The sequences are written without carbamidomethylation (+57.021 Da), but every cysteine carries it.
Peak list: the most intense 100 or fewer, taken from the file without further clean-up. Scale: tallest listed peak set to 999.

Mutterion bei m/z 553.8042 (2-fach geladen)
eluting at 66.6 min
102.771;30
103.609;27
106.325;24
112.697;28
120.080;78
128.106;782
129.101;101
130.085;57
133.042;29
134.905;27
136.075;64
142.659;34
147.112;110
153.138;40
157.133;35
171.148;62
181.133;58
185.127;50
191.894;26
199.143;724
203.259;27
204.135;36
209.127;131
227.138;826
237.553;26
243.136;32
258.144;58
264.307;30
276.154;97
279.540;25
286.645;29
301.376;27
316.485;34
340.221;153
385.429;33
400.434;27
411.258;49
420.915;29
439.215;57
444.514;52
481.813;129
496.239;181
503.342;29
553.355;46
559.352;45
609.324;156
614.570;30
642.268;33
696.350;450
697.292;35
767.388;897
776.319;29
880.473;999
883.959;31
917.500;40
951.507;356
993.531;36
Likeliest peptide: (ac)-LALASLGYEK (confidence 0.99)
Modifications: acetylation on the N-terminus | Molecular formula: C51H83N11O16 | Calculated monoisotopic mass: 1105.6019 Da | Error: -7.3 ppm | Intensity explained: 82% | Cleavages seen: 9 of 9 | Measured neutral mass: 1105.594 Da | Order not fixed by the main ion series: none
Assignments:
y8 880.47
y7 767.39
b2 227.14
a1 128.11
a2 199.14
y6 696.35
y9 951.51
y4 496.24
y5 609.32
b3 340.22
b2-H2O 209.13
y1 147.11
y1-H2O 129.10
y2 276.15
imm. Y 136.08
y2-H2O 258.14
y1-NH3 130.09
y3 439.22
int AL 185.13
b4 411.26
int AL-CO 157.13

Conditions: Source organism: Homo sapiens. Enzyme: trypsin. Precursors were fragmented using HCD.